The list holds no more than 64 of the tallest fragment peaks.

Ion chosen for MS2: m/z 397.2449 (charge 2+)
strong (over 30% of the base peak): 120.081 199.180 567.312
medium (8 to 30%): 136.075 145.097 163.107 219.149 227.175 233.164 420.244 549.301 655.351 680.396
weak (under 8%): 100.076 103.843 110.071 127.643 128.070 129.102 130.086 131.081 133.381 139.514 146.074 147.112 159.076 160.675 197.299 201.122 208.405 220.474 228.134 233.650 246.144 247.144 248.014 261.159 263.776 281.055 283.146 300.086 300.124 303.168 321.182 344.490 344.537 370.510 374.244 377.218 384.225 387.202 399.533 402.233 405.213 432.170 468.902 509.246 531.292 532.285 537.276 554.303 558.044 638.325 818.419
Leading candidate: ILYLGSK
Probability correct: 35%
Alternatives: LLYLGSK (35%)
Leucine and isoleucine cannot be told apart here.
Neutral mass: 792.475 Da
Fragment annotation for the leading candidate: y1-18 129.10, y1-17 130.09, immonium Y 136.08, y1 147.11, a2 199.18, b2 227.18, y5-18 549.30, y5 567.31, y6 680.40
Probably co-isolated: ILFYTGVNHK, charge 3, m/z 397.89; its peaks: b3 374.24, y5 554.30, y6 655.35, y7 818.42

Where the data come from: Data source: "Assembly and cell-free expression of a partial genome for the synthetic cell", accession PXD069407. Conditions of this sample: material: cell-free expression reaction (PURE system); time: 16 h at 37 °C; extract: tryptic digest. Proteins were digested with trypsin. These spectra were measured on Q Exactive.